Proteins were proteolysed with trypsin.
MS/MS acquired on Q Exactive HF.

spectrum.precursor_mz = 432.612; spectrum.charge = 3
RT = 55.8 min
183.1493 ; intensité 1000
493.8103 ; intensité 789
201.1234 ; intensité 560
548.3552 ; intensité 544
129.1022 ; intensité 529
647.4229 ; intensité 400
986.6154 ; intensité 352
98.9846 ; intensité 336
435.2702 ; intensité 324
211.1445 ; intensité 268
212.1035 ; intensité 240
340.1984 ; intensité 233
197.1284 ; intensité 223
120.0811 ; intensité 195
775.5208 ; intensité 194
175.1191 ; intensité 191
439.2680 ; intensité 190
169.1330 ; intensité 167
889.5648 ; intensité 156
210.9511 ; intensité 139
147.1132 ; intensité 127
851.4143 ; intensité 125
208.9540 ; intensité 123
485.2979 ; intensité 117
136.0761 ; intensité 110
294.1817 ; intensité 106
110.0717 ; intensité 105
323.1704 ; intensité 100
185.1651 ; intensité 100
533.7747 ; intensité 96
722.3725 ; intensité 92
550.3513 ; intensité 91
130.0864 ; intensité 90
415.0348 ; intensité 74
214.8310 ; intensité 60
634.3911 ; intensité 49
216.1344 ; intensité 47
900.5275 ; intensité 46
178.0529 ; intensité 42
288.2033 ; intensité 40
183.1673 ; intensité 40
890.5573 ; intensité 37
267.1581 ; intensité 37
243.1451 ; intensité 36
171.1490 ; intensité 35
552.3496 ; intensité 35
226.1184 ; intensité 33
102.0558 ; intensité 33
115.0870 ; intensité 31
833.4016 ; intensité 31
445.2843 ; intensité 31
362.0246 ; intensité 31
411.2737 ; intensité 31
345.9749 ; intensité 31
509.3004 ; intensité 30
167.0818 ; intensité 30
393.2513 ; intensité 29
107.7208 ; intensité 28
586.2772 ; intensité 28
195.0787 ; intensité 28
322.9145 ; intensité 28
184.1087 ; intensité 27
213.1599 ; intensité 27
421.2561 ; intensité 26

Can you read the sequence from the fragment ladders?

The precursor, m/z 432.612 with charge state 3+, has neutral mass 1294.814 Da.

The y ladder begins at 19.018 (water plus a proton) and is read from the C-terminus:
y1 175.1191: +156.1013 = R
y2 288.2033: +113.0842 = L/I
y3 435.2702: +147.0669 = F
y4 548.3552: +113.0850 = L/I
y5 647.4229: +99.0677 = V
y6 775.5208: +128.0979 = K
y7 889.5648: +114.0440 = N
y8 986.6154: +97.0506 = P
Last y ion to MH+: 309.21 = a gap, not read here

Putting the steps together: [309.21]PNKVLFLR. This is not a full sequence. I and L are not distinguished.

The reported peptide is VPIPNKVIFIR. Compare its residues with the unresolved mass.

VPI accounts for the 309.21 gap (calc. 309.205).
The peptide's calculated mass is 1294.813 Da.

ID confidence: 99%
Ions assigned:
120.0811 imm. F
169.1330 a2
175.1191 y1
183.1493 PI-CO internal
184.1087 PN-CO internal
185.1651 VI-CO internal
197.1284 b2
211.1445 PI internal
212.1035 PN internal
213.1599 VI internal
243.1451 NK internal
288.2033 y2
340.1984 PNK internal
435.2702 y3
439.2680 PNKV internal
445.2843 y7^2
485.2979 y8-NH3^2
493.8103 y8^2
548.3552 y4
550.3513 y9^2
552.3496 b10-H2O^2
647.4229 y5
775.5208 y6
889.5648 y7
986.6154 y8